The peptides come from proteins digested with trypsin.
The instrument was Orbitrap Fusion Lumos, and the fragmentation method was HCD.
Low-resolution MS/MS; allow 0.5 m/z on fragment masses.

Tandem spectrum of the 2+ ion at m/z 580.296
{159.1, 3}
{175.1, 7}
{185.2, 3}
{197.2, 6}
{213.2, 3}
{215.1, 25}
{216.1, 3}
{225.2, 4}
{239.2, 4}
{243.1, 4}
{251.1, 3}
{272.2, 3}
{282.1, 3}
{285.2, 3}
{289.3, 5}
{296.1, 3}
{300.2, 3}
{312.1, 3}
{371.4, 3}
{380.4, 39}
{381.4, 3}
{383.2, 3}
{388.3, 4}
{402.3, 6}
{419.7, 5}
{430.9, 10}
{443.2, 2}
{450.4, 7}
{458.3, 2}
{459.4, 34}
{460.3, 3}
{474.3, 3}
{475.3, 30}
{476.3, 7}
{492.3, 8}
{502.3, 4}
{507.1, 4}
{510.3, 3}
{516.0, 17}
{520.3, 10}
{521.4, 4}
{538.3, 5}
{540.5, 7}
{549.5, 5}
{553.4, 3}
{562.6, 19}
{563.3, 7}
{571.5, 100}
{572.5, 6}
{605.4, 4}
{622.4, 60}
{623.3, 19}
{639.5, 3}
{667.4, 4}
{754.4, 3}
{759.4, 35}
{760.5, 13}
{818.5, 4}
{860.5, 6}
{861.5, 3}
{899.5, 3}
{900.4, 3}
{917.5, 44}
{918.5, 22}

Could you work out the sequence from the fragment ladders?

Precursor (2+) at m/z 580.296: neutral mass 1158.577 Da.

The y ladder begins at 19.018 (water plus a proton) and is read from the C-terminus:
y1 175.1: +156.1 = R
y2 289.3: +114.2 = N
y3 388.3: +99.0 = V
y4 475.3: +87.0 = S
y5 622.4: +147.1 = F
y6 759.4: +137.0 = H
y7 860.5: +101.1 = T
y8 917.5: +57.0 = G
Mass difference, last y ion to MH+: 242.1 = a gap that fits E + L/I, or K/Q + N (order open)

Beginning at a proton (1.007), read the b ions from the N-terminus:
b2 243.1: +242.1 = a gap that fits E + L/I, or K/Q + N (order open)
b3 300.2: +57.1 = G
b5 538.3: +238.1 = a gap that fits H + T (order open)

So far the sequence reads [gap 242.1]GTHFSVNR, with masses in place of the unread parts.

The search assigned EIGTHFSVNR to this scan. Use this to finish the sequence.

242.1 Da is EI, whose residues add up to 242.127.
Its calculated mass is 1158.578 Da, and the precursor gives 1158.577.

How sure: 99%
Peak annotations: 175.1 (y1), 215.1 (a2), 225.2 (b2-18), 243.1 (b2), 282.1 (b3-18), 289.3 (y2), 300.2 (b3), 380.4 (y6^2+), 383.2 (b4-18), 388.3 (y3), 430.9 (y7^2+), 458.3 (y4-17), 459.4 (y8^2+), 475.3 (y4), 476.3 (y4 iso1), 510.3 (a5), 516.0 (y9^2+), 520.3 (b5-18), 521.4 (b5-18 iso1), 538.3 (b5), 571.5 (precursor-18^2+), 605.4 (y5-17), 622.4 (y5), 623.3 (y5 iso1), 667.4 (b6-18), 754.4 (b7-18), 759.4 (y6), 760.5 (y6 iso1), 860.5 (y7), 861.5 (y7 iso1), 899.5 (y8-18), 917.5 (y8), 918.5 (y8 iso1)